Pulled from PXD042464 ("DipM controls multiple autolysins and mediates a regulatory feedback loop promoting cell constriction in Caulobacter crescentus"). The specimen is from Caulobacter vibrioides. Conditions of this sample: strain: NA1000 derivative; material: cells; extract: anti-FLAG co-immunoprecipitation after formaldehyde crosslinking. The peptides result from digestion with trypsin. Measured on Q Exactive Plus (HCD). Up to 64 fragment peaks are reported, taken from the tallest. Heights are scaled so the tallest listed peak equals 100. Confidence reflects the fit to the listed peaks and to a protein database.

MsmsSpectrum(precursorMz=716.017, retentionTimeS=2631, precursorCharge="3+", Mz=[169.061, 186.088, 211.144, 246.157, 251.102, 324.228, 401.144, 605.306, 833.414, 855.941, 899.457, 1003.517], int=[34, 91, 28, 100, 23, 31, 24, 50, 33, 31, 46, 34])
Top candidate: ANYSAQAQTHAAVIDMLDAR
Est. probability: 0.90
Calculated mass: 2145.0273 Da; Share of listed intensity explained: 84%; Bonds covered: 7 of 19; Precursor neutral mass: 2145.029 Da
Annotated peaks: b2-NH3 = 169.061; b2 = 186.088; y2 = 246.157; int. YS = 251.102; y5 = 605.306; y7 = 833.414; y16++ = 855.941; y17++ = 899.457; y9 = 1003.517